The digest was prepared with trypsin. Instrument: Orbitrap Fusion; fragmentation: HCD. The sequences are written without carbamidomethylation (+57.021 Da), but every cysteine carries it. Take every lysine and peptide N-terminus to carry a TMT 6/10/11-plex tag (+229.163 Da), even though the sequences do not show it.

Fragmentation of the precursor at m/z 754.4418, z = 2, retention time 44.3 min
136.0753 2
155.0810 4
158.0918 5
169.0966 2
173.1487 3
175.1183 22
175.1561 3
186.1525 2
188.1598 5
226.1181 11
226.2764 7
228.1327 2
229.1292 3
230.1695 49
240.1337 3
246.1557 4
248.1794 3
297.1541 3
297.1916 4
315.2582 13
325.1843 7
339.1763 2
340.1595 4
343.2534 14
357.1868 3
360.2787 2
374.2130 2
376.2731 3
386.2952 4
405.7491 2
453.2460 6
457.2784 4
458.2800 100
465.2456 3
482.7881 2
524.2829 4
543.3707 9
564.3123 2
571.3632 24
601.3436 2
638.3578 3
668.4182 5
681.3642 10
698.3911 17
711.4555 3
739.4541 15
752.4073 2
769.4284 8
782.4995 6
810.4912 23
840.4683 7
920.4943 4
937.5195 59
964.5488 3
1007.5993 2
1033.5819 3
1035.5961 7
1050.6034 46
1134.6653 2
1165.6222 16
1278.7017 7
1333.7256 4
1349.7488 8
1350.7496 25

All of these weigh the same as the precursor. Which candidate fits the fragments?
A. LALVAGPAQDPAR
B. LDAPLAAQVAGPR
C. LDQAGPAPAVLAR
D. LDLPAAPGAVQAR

Select D (LDLPAAPGAVQAR). Match counts for b and y ions: 4 for A, 9 for B, 6 for C and 18 for D.

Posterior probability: 99%
Peak annotations: PG internal at 155.0810; y1-NH3 at 158.0918; PA internal at 169.0966; y1 at 175.1183; APG internal at 226.1181; VQ internal at 228.1327; y2-NH3 at 229.1292; tag ion at 230.1695; PAA internal at 240.1337; y2 at 246.1557; AAPG internal at 297.1541; a1 at 315.2582; PGAV internal at 325.1843; b1 at 343.2534; y3-NH3 at 357.1868; y3 at 374.2130; PGAVQ internal at 453.2460; b2 at 458.2800; PAAPGA internal at 465.2456; PGAVQA internal at 524.2829; a3 at 543.3707; b3 at 571.3632; y6 at 601.3436; b4 at 668.4182; y7-NH3 at 681.3642; y7 at 698.3911; a5 at 711.4555; b5 at 739.4541; y8-NH3 at 752.4073; y8 at 769.4284; a6 at 782.4995; b6 at 810.4912; y9 at 840.4683; y10-NH3 at 920.4943; y10 at 937.5195; a9 at 1007.5993; y11-NH3 at 1033.5819; b9 at 1035.5961; y11 at 1050.6034; b10 at 1134.6653; y12 at 1165.6222